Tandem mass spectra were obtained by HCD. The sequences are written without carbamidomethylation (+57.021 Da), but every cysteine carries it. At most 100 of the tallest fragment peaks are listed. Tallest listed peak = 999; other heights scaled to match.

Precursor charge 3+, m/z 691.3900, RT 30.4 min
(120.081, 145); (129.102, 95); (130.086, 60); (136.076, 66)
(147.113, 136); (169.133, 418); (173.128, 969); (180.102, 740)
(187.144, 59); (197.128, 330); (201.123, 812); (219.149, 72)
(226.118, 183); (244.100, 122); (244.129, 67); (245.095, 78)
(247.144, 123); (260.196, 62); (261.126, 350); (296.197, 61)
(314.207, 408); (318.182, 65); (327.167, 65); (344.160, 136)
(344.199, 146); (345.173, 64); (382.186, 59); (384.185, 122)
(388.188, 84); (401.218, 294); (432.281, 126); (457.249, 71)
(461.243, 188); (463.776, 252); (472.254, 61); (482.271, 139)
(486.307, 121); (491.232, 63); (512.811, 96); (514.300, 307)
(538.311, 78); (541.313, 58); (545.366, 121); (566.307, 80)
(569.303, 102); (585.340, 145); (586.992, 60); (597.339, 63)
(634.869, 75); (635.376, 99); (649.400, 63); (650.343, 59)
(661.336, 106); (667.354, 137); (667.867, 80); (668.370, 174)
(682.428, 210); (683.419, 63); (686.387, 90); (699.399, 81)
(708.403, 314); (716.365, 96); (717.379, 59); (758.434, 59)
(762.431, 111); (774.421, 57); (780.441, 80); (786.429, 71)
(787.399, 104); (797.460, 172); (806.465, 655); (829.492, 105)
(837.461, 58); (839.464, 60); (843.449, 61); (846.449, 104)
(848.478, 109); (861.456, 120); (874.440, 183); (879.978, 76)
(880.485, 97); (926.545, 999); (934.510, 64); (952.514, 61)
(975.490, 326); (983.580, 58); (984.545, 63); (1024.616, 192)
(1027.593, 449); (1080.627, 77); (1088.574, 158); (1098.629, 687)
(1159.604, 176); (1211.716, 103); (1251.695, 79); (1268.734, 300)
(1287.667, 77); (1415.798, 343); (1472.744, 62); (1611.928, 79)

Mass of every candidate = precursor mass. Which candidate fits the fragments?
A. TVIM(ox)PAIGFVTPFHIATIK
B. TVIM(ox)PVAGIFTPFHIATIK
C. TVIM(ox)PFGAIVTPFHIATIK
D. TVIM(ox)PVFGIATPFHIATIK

D, which is TVIM(ox)PVFGIATPFHIATIK. Matching the b and y ions to the spectrum gives 16 for A, 18 for B, 16 for C and 23 for D.

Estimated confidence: 99%
Fragment matches:
926.545 y8
173.128 a2
201.123 b2
1098.629 y10
806.465 y15 2+
1027.593 y9
169.133 int PV-CO
314.207 b3
261.126 int IM(ox)
1415.798 y13
197.128 int PV
708.403 y13 2+
514.300 y9 2+
1268.734 y12
401.218 int PVFG
463.776 y8 2+
682.428 y6
461.243 b4
797.460 y15-H2O 2+
344.199 int PVF
120.081 immonium F
585.340 int PVFGIA
667.354 int PFHIAT
147.113 y1
432.281 y4
247.144 int VF
545.366 y5
861.456 b8
829.492 y7
1211.716 y11
635.376 y12 2+ isotope
880.485 y16 2+ isotope
129.102 y1-H2O
699.399 y13-H2O 2+
566.307 int PFHIA
1611.928 y15
245.095 int M(ox)P
1080.627 y10-H2O
879.978 y16 2+
634.869 y12 2+
219.149 int VF-CO
457.249 int VIM(ox)P
318.182 int FGI
491.232 int M(ox)PVF
260.196 y2
843.449 b8-H2O
296.197 b3-H2O
586.992 y16 3+
130.086 y1-NH3
382.186 int PFH